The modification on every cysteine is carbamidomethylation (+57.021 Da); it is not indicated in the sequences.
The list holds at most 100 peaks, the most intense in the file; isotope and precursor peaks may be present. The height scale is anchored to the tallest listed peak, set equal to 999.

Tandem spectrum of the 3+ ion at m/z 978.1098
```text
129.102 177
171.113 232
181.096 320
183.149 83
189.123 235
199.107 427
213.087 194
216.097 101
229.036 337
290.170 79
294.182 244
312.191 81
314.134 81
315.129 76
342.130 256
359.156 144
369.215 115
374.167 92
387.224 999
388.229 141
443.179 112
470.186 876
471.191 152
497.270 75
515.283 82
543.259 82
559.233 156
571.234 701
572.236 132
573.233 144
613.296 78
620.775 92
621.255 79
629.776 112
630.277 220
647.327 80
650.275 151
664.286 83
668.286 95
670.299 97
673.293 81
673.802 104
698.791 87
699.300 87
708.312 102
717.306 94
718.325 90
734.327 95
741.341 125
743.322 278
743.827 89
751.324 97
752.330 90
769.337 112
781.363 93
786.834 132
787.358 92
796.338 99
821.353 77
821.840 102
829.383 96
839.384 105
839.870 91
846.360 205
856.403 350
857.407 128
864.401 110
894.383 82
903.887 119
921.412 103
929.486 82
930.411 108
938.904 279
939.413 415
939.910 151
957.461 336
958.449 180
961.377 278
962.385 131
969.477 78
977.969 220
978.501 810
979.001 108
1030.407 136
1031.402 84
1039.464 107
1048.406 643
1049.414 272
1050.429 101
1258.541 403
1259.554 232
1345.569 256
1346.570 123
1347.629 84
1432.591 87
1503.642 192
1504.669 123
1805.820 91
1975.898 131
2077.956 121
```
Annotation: 189.123 y2 +LG, 290.170 y3 +T, 387.224 y4 +P, 515.283 y5 +Q, 856.403 y8 +PDE, 957.461 y9 +T, 559.233 b5, 630.277 b6 +A, 717.306 b7 +S, 359.156 b7²⁺, 846.360 b8 +E, 961.377 b9 +D, 1048.406 b10 +S, 573.233 b11²⁺ +P, 1258.541 b12 +L, 629.776 b12²⁺, 1345.569 b13 +S, 673.293 b13²⁺, 1432.591 b14 +S, 1503.642 b15 +A, 938.904 b19²⁺, 1975.898 b20 +V, 171.113 y2-H2O, 369.215 y4-H2O, 497.270 y5-H2O, 741.341 y7-H2O, 839.384 y8-NH3, 1030.407 b10-H2O, 620.775 b12-H2O²⁺, 621.255 b12-NH3²⁺, 664.286 b13-H2O²⁺, 743.322 b15-H2O²⁺, 786.834 b16-H2O²⁺, 894.383 b18-H2O²⁺, 181.096 internal TP-H2O, 199.107 internal TP, 213.087 internal PD, 216.097 internal SQ, 294.182 internal PTL-H2O, 312.191 internal PTL, 314.134 internal TPD, 342.130 internal PDE, 374.167 internal ASSQ, 443.179 internal TPDE, 470.186 internal PDEQ, 668.286 internal PDEQPT, 388.229 y4 isotope, 471.191 internal PDEQ isotope, 743.827 b15-H2O²⁺ isotope, 857.407 y8 isotope, 939.413 b19²⁺ isotope, 939.910 b19²⁺ 2nd isotope, 962.385 b9 isotope, 1031.402 b10-H2O isotope, 1049.414 b10 isotope, 1259.554 b12 isotope, 1346.570 b13 isotope
Call: KEEGDASEDSPLSSASSQAVTPDEQPTLG 99%
Modified residues: none
Molecular formula: C119H190N32O54
Calculated mass: 2931.3105 Da
Explained intensity: 66%
Bonds covered: 18 of 28
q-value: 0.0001
Protein: Ermin (ERMN, Q8TAM6)
Position in protein: 217-245
Precursor neutral mass: 2931.308 Da

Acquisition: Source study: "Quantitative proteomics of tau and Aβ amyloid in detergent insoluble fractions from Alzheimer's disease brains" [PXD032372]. The origin of the sample is Homo sapiens. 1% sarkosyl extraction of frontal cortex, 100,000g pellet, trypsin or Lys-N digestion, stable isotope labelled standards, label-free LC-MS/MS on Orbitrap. The proteins were cleaved with Lys-N. The peptide ions were fragmented by HCD; the mass spectrometer was Orbitrap Eclipse.